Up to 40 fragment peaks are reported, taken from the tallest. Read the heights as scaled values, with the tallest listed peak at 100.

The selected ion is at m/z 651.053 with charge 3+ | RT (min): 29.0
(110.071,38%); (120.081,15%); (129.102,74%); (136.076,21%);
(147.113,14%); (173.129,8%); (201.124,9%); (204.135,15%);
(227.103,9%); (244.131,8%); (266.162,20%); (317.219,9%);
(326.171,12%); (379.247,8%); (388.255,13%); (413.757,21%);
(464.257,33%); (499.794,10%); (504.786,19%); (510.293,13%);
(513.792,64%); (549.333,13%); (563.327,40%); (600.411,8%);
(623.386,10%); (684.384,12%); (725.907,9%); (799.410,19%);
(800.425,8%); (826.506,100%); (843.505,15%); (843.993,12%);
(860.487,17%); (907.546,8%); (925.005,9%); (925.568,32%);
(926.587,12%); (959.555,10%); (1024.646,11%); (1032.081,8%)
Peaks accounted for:
110.071	immonium H
120.081	immonium F
129.102	y1-H2O
147.113	y1
173.129	internal-IS-CO
201.124	internal-IS
204.135	y2
227.103	internal-PE
244.131	internal-DK
266.162	b2
317.219	y3
326.171	internal-VPE
379.247	b3
388.255	y4
413.757	y8^2+
464.257	b8^2+
504.786	b9-H2O^2+
510.293	internal-PEVIA
513.792	b9^2+
563.327	b10^2+
600.411	y6
684.384	b6
725.907	b13^2+
799.410	b7
826.506	y8
843.505	y16^2+
907.546	y17^2+
925.568	y9
1024.646	y10
Best candidate: HKISFADKVVPEVIALGK
Conf.: 0.99
Runners-up: none in contention
Modified residues: none; Formula: C91H151N23O24; Calculated monoisotopic mass: 1950.1302 Da; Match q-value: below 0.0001; Protein: 2-hydroxyglutaryl-CoA dehydratase (Component A) related protein (MMP0349, Q6M0C2); Protein positions: 63-80; Neutral mass: 1950.137 Da; Order not fixed by the main ion series: S4-A6, P11-E12

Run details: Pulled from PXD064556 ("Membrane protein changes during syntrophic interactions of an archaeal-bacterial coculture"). The study covers Nitratidesulfovibrio vulgaris str. Hildenborough and Methanococcus maripaludis S2. Sample details: treatment: monoculture; material: whole cells; medium: CCMA medium, anaerobic, 37 °C; time: stationary phase. The proteins underwent trypsin digestion. Run on Orbitrap Exploris 480, fragmented with HCD.